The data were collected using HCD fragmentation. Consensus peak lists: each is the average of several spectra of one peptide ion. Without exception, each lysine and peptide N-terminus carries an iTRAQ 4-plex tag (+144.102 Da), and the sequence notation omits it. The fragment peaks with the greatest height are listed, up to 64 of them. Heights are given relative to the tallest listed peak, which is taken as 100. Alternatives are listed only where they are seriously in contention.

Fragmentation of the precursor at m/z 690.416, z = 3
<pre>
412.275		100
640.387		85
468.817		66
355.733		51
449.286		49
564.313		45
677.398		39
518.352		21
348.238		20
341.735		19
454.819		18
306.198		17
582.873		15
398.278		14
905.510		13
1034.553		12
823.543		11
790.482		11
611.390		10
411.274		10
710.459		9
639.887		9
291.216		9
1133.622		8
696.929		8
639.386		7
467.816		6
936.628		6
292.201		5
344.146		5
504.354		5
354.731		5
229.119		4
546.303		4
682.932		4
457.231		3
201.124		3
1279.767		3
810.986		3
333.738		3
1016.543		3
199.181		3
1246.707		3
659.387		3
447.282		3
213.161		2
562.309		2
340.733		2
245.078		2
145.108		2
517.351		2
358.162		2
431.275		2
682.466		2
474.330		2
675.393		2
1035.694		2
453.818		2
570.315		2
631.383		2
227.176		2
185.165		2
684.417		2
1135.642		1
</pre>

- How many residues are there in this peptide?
  A total of 15 residues.

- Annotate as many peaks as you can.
  145.108 whole tag
185.165 VL-28 internal
199.181 LI-28 internal
201.124 VE-28 internal
213.161 VL internal
227.176 LI internal
229.119 VE internal
245.078 ED internal
291.216 y(1)
306.198 b(3)^2+
344.146 VED internal
348.238 y(2)
355.733 b(4)^2+
358.162 EDI internal
412.275 b(5)^2+
431.275 y(3)-18
449.286 y(3)
457.231 IVED internal
468.817 b(6)^2+
474.330 b(2)
518.352 b(7)^2+
546.303 y(4)-18
564.313 y(4)
582.873 b(8)^2+
611.390 b(3)
631.383 b(9)-18^2+
640.387 b(9)^2+
659.387 y(5)-18
677.398 y(5)
682.466 a(4)
684.417 prec-18^3+
696.929 b(10)^2+
710.459 b(4)
790.482 y(6)
810.986 b(12)^2+
823.543 b(5)
905.510 y(7)
936.628 b(6)
1016.543 y(8)-18
1034.553 y(8)
1035.694 b(7)
1133.622 y(9)
1246.707 y(10)
1279.767 b(9)

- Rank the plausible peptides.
  GKHVLIVEDIIDTGK
Confidence: 99%